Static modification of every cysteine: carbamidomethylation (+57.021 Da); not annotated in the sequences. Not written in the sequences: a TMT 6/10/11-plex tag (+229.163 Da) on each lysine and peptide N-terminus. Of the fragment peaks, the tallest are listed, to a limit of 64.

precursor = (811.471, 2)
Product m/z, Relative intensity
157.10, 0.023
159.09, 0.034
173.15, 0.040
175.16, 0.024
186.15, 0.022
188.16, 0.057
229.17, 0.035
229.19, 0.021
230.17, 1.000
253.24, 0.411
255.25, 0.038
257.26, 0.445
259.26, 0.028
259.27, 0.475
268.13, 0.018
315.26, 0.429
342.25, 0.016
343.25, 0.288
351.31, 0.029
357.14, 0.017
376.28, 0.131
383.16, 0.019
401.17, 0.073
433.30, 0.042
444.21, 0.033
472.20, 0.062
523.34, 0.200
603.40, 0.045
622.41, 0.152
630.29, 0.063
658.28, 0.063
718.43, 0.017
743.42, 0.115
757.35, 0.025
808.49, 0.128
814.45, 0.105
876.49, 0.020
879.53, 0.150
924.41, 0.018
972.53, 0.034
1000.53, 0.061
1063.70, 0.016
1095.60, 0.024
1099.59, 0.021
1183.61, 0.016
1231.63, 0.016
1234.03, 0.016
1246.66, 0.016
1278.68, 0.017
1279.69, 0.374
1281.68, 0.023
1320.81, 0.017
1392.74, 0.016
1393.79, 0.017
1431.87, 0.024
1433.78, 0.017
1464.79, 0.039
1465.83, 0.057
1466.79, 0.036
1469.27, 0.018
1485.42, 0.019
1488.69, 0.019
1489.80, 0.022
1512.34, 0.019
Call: IPSTDAWVFK (prob. 0.99)
Modified residues: only the fixed ones | Theoretical neutral mass: 1620.9281 Da | Observed mass: 1620.927 Da
Assignments: 376.28: y1; 523.34: y2; 622.41: y3; 808.49: y4; 879.53: y5; 1095.60: y7; 1279.69: y9; 343.25: b1; 743.42: b5; 814.45: b6; 1000.53: b7; 1246.66: b9; 315.26: a1; 972.53: a7; 401.17: internal PSTD; 472.20: internal PSTDA; 658.28: internal PSTDAW; 159.09: W immonium; 230.17: intact tag

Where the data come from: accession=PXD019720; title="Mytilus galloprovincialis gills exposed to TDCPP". Organism: Mytilus galloprovincialis. Conditions of this sample: run type: fraction series; material: gills; mixed conditions: control, solvent control (acetone) and TDCPP 10 µg/L at 7 and 28 days; extract: high pH reversed-phase peptide fraction; fraction: fraction 7. Digestion enzyme: trypsin. Mass spectrometer used: LTQ Orbitrap Elite.